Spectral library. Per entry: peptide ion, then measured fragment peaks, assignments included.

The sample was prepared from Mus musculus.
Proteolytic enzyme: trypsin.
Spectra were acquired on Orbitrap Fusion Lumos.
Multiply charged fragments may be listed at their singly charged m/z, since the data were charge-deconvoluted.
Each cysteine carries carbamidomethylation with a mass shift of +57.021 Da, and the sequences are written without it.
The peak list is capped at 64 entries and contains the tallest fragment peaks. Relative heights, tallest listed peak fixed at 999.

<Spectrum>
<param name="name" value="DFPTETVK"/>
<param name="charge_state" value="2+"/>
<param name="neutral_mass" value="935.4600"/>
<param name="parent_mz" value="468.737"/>
<MZ>102.0543 110.0709 120.0803 129.0926 129.1018 130.0860 136.0755 143.1183 147.1124 157.0965 158.3972 160.0426 164.7357 173.0917 173.1272 175.0863 175.1186 176.0195 183.1484 185.0922 199.1061 199.1798 201.1232 212.1038 217.0973 226.1556 235.1076 244.1658 246.1798 249.1594 257.1614 263.1028 303.1809 310.1385 328.1488 347.2264 411.1893 416.2641 429.1982 436.2307 450.1778 458.2568 476.2730 500.2732 510.2578 513.3152 528.2678 551.2532 552.2582 563.2658 577.3211 587.2997 641.4107 656.3638 674.3737 676.3403 707.3535 708.3561 807.4214 917.4987 933.1261 935.5165</MZ>
<intensity>14 20 89 18 270 27 45 16 88 30 12 16 15 18 15 57 60 20 41 27 20 57 19 19 31 19 567 38 15 25 48 26 20 22 24 31 45 18 52 72 23 16 34 20 53 222 29 31 44 19 143 18 22 29 999 25 34 136 55 35 18 222</intensity>
<label>"imm E" "" "imm F" "" "y1-H2O" "y1-NH3" "" "" "y1" "" "" "" "" "" "internal-TV-CO" "" "" "" "" "" "internal-PT" "" "internal-TV" "" "" "" "a2" "" "y2" "" "" "b2" "" "internal-PTE-H2O" "internal-PTE" "y3" "" "" "internal-PTET" "" "" "y4-H2O" "y4" "" "" "" "internal-PTETV" "" "" "" "y5" "" "" "y6-H2O" "y6" "" "" "" "" "" "" ""</label>
</Spectrum>
Reliability: almost certain, 99%

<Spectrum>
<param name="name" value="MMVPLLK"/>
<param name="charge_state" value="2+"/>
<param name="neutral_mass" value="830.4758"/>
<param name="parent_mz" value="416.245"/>
<MZ>91.0567 96.1535 100.6665 104.0523 110.0709 115.0209 117.2723 129.1022 130.0861 133.0860 142.0678 143.1173 147.1121 155.0814 156.0759 158.0919 160.0413 171.1129 175.1182 177.2102 183.1482 187.0892 190.0718 197.1289 211.1432 235.0926 242.1865 260.1965 263.0877 266.1607 284.1722 295.1035 310.2127 324.2277 327.9656 328.1678 343.9629 344.9745 345.9753 363.9913 373.2828 381.2249 398.2510 399.2352 423.2954 470.3339 569.4016 593.3160 700.4410</MZ>
<intensity>68 26 26 464 36 43 45 67 65 55 102 237 165 37 48 124 58 54 465 38 102 544 100 88 361 500 64 355 297 50 112 52 85 214 72 48 92 230 966 158 85 136 384 194 113 999 476 44 382</intensity>
<label>"" "" "" "imm M" "" "" "" "y1-H2O" "y1-NH3" "" "" "" "y1" "" "" "" "" "" "" "" "" "" "" "" "" "a2" "y2-H2O" "y2" "b2" "" "" "" "internal-VPL" "internal-PLL" "" "internal-MVP" "" "" "" "" "y3" "" "" "" "internal-VPLL" "y4" "y5" "" "y6"</label>
</Spectrum>
Reliability: almost certain, 99%

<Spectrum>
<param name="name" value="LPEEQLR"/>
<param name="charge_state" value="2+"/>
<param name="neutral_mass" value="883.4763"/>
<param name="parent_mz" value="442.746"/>
<MZ>110.0707 112.1120 120.0808 126.0913 129.1021 136.0755 147.1126 149.0448 155.1544 157.1335 158.0271 158.0922 160.0426 167.0554 175.1188 176.0187 178.2943 183.1127 183.1492 185.1648 187.1446 197.1288 199.1078 199.1799 201.1248 211.1440 221.0846 227.1026 233.1645 239.0951 246.1563 260.0408 271.1762 288.2033 299.0620 312.1796 317.1935 329.2118 340.1877 350.6857 351.0497 355.0697 377.1991 387.1458 392.7073 399.2389 416.2623 433.7360 487.2998 527.3038 528.2800 540.2951 545.3036 588.3478 656.3309 659.3762 674.3455 687.3531 701.4625 745.3821 757.4100 771.4003 869.4960 884.4876</MZ>
<intensity>19 143 60 29 55 20 44 41 80 31 31 35 67 60 176 19 23 30 602 20 42 24 94 34 26 300 125 79 32 326 31 73 34 54 66 46 115 31 41 31 126 61 67 20 19 22 144 21 92 25 23 21 388 69 150 32 999 38 31 140 19 432 112 125</intensity>
<label>"" "" "" "" "" "" "" "" "" "" "" "y1-NH3" "" "" "y1" "" "" "" "a2" "" "" "" "internal-PE-CO" "" "" "b2" "" "internal-PE" "" "" "" "" "y2-NH3" "y2" "" "" "" "" "b3" "" "" "" "y6-H2O^2+" "" "" "y3-NH3" "y3" "precursor-H2O^2+" "" "" "y4-NH3" "" "y4" "" "y5-H2O" "" "y5" "" "" "" "" "y6" "" "precursor"</label>
</Spectrum>
Reliability: almost certain, 99%

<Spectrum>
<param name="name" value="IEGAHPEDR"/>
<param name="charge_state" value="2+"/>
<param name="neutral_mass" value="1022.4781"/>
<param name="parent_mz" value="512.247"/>
<MZ>108.9024 110.0709 110.7629 115.4349 115.9514 115.9806 120.6873 129.1015 138.7679 163.5090 163.5571 175.1185 178.2694 198.9748 199.0271 199.4569 213.1571 213.2737 215.1379 243.1338 276.6789 284.9902 290.1464 290.7478 300.1539 316.5934 316.8654 327.1531 362.6766 419.2147 446.6945 480.2500 494.2505 516.2407 653.2998 709.3334 781.3564 782.3742 910.4022 1023.4896</MZ>
<intensity>31 83 31 32 41 45 34 87 47 41 55 77 137 43 50 42 43 43 131 63 47 43 72 86 57 64 53 126 54 76 72 57 67 345 195 78 460 65 201 999</intensity>
<label>"" "imm H" "" "" "" "" "" "" "" "" "" "y1" "" "" "" "" "" "" "a2" "b2" "" "" "y2" "" "b3" "" "" "y5^2+" "y6^2+" "" "y8-H2O^2+" "" "" "y4" "y5" "" "y7" "" "y8" "precursor"</label>
</Spectrum>
Reliability: almost certain, 99%